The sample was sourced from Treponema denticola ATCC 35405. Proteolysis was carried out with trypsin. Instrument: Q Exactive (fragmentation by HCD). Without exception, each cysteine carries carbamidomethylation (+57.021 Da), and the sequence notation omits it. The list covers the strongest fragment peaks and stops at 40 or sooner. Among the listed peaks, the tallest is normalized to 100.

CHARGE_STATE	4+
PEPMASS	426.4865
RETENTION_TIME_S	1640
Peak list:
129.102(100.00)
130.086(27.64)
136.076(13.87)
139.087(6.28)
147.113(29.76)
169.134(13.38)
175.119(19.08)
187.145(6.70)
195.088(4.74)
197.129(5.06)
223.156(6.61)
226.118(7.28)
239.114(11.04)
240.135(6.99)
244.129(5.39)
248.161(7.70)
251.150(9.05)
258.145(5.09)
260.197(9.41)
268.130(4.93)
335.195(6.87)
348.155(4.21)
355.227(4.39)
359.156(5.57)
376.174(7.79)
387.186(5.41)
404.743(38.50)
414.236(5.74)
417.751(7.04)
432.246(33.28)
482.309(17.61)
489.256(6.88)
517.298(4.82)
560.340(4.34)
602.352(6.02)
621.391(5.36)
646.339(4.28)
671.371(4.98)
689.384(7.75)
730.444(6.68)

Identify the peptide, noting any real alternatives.
ITHHLANNIEKPSTK - almost certain, 99%

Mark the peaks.
129.102 y1-H2O, 130.086 y1-NH3, 147.113 y1, 187.145 a2, 197.129 b2-H2O, 248.161 y2, 335.195 y3, 376.174 internal THH, 414.236 y4-H2O, 432.246 y4, 489.256 b4, 560.340 y5, 671.371 y6-H2O, 689.384 y6

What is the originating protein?
Metallo-beta-lactamase family protein (TDE_1444, Q73MR4), residues 353 to 367.

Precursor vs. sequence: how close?
Using the theoretical m/z of 426.4863, one obtains an error of +0.4 ppm.